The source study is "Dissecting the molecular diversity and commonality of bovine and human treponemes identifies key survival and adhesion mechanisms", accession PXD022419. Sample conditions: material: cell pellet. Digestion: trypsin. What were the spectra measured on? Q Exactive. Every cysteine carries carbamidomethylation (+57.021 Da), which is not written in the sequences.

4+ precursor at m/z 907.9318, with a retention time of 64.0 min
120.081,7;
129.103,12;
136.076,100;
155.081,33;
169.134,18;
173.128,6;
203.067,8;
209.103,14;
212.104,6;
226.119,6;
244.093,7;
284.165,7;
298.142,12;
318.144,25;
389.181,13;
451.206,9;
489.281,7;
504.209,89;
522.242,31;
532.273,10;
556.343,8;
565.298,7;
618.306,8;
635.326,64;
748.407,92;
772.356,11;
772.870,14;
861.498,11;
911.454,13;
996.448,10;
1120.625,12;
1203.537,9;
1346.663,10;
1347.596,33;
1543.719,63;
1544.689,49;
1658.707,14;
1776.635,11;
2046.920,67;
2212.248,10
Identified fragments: y7 911.454 | y9 1203.537 | y11 1347.596 | y13 1543.719 | y13++ 772.356 | y18 2046.920 | b2 209.103 | b5 451.206 | b6 522.242 | b7 635.326 | b8 748.407 | b9 861.498 | b11++ 532.273 | y1-H2O 129.103 | b7-NH3 618.306 | internal-PG 155.081 | internal-DS 203.067 | internal-EN 244.093 | internal-YPG 318.144 | internal-PGYA 389.181 | internal-ENYP 504.209 | immonium Y 136.076
Interpretation: AHGGQAILIDSLENYPGYADPVSGYEYAENMRK (0.90)
Modified residues: none
Theoretical neutral mass: 3627.6940 Da
Error: +1.1 ppm
Cleavages seen: 12 of 32
Measured neutral mass: 3627.698 Da
Order taken from the database: A1-H2, G3-Q5, D10-S11, L12-Y15, P16-D20, P21-V22, S23-G24, Y25-E26, Y27-K33